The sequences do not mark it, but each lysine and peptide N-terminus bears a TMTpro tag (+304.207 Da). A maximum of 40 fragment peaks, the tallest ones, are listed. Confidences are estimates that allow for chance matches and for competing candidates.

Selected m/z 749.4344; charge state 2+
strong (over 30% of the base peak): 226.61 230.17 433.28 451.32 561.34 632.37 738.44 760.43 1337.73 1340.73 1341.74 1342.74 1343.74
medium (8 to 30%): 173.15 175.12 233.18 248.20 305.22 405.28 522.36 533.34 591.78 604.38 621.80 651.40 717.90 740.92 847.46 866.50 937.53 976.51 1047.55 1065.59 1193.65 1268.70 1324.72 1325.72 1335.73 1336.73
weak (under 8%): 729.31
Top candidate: QQAQSEAK (confidence 99%)
Theoretical neutral mass: 1496.8444 Da
Error: +6.6 ppm
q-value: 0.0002
Neutral mass: 1496.854 Da
Residues whose order the peaks leave open: none
Fragment assignments:
- y4, 738.44
- b1, 433.28
- b2, 561.34
- b4, 760.43
- y1, 451.32
- b3, 632.37
- y2, 522.36
- b6, 976.51
- y7, 1065.59
- y6, 937.53
- whole tag, 305.22
- y5, 866.50
- b7, 1047.55
- b5, 847.46
- prec-NH3^2+, 740.92
- a3, 604.38
- y3, 651.40
- a1, 405.28
- a2, 533.34

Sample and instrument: Material from Mus musculus was analysed. Neocortex tissue fractions run on short gels, in-gel trypsin digestion, TMT 18-plex labelling, pooling, basic pH reverse phase fractionation, nano C18 LC-MS/MS (90 min gradient) in data-dependent HCD mode on an Orbitrap. Cleaved with trypsin. Spectra were acquired by HCD fragmentation; the instrument was Orbitrap Exploris 480.